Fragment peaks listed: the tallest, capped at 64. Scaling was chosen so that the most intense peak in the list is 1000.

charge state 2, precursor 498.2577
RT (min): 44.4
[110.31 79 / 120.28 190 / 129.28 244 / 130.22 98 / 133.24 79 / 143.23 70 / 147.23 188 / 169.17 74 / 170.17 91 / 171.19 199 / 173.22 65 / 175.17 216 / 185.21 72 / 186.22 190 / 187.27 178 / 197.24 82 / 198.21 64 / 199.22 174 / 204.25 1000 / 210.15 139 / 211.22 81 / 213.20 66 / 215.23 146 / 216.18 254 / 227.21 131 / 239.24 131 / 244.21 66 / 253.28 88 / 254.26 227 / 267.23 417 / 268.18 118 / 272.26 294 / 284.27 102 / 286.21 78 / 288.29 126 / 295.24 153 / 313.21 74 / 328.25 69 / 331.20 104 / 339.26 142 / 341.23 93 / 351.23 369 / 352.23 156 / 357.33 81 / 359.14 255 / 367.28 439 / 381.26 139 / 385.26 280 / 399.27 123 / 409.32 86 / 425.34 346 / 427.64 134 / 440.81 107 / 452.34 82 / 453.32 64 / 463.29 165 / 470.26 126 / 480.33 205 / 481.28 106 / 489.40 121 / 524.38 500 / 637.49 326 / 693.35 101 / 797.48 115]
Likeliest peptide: [Delta:H(2)C(2)]-DGC[Carbamidomethyl]IVHLR
Confidence: favoured
Neutral mass: 994.501 Da
Assigned peaks: 110.31 immonium H; 171.19 a2; 175.17 y1; 199.22 b2; 288.29 y2; 331.20 a3; 341.23 b3-H2O; 359.14 b3; 399.27 y6++; 425.34 y3; 489.40 p-H2O++; 524.38 y4; 637.49 y5; 797.48 y6

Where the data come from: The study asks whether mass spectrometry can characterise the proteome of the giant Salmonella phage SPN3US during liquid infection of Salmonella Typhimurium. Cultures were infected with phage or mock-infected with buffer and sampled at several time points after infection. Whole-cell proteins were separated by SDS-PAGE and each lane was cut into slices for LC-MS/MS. Recorded for this sample: organism: Salmonella enterica serovar Typhimurium; material: cells; medium: M9CA medium with glucose. Digestion enzyme: trypsin. These spectra were measured on Orbitrap Fusion Lumos. Expect fragment mass errors of up to 0.5 m/z.